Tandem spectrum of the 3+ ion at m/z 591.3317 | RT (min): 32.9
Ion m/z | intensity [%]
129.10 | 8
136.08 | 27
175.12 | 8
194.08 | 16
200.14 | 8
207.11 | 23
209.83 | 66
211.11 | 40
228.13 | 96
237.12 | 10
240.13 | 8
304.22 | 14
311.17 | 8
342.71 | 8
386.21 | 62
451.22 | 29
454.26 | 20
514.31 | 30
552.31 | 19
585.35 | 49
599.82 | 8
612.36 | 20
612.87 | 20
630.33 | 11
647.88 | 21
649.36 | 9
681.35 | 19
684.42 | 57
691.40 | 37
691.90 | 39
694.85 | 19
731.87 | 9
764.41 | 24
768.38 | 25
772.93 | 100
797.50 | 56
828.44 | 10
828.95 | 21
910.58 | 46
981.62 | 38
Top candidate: VQYSANQALLVAKPNR
Est. probability: 99%
Molecular formula: C78H130N24O23 | Calculated monoisotopic mass: 1770.9741 Da | Error: -0.4 ppm | Backbone bonds with an ion: 12 of 15 | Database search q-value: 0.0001 | Observed mass: 1770.973 Da | Order not shown by the fragments: V1-Q2, N6-Q7, P14-N15
What each peak is:
imm Y	136.08
y1	175.12
a2	200.14
b2-NH3	211.11
b2	228.13
y6 2+	342.71
y3	386.21
y4	514.31
y5	585.35
y11 2+	612.36
y11 2+ isotope	612.87
y12 2+	647.88
y6	684.42
y13 2+	691.40
y13 2+ isotope	691.90
y14-NH3 2+	764.41
y14 2+	772.93
y7	797.50
y15-NH3 2+	828.44
y8	910.58
y9	981.62

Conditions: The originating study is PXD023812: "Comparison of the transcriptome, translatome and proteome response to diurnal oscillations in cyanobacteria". Sample source (organism): Synechocystis sp. PCC 6803 substr. GT-I. Experimental condition: strain: PCC 6803 substrain GT-I; material: cells; medium: BG-11; setting: turbidostat photobioreactor, artificial day-night light regime, 7% CO2. Proteins were proteolysed with trypsin. MS2 spectra: HCD, acquired on Q Exactive HF.